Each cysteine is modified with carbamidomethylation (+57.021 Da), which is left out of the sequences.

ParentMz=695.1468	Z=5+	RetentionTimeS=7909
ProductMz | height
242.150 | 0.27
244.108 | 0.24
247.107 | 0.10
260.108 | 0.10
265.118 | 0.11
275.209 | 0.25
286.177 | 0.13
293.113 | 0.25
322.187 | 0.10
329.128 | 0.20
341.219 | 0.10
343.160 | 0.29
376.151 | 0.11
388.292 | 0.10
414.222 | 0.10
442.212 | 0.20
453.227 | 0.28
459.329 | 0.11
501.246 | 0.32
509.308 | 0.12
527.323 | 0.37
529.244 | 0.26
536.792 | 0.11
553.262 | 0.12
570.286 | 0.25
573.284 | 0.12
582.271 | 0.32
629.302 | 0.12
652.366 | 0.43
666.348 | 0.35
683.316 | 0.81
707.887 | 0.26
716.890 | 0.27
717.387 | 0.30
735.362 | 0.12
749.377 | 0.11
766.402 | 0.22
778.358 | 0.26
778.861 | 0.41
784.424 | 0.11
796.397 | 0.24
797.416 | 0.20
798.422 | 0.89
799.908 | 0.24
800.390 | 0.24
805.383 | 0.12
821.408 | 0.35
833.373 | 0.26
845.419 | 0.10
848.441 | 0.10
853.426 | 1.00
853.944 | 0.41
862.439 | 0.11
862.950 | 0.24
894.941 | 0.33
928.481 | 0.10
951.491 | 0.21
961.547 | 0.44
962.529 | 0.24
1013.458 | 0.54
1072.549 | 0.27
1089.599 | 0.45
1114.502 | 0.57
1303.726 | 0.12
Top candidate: QVLDNLTMEKSDLEMQYETLQEELMALKK with an M+1 precursor, 70% / QVLDNLTMEKSDLEMQ[Deamidated]YETLQEELMALKK, 15%
The 1 Da shift has two readings: isotope or deamidation.
Neutral mass: 3470.698 Da (M+1 peak)
Peaks accounted for (first sequence):
ion	m/z
y13^2+	798.422
y9	1089.599
y8	961.547
y11^2+	652.366
y14-NH3^2+	853.944
b6-NH3	666.348
y12^2+ iso1	717.387
internal LDN	343.160
y12^2+	716.890
y12-H2O^2+	707.887
b5	570.286
y2	275.209
b14-NH3^2+	800.390
b7-H2O	766.402
b5-NH3	553.262
y11	1303.726
b13-H2O^2+	735.362
y14^2+	862.439
y9-NH3^2+	536.792
b7	784.424
y4	459.329
y3	388.292
b3	341.219

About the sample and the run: Organism: Nematostella vectensis. The protease here was trypsin. Precursors were fragmented using HCD; instrument: Q Exactive.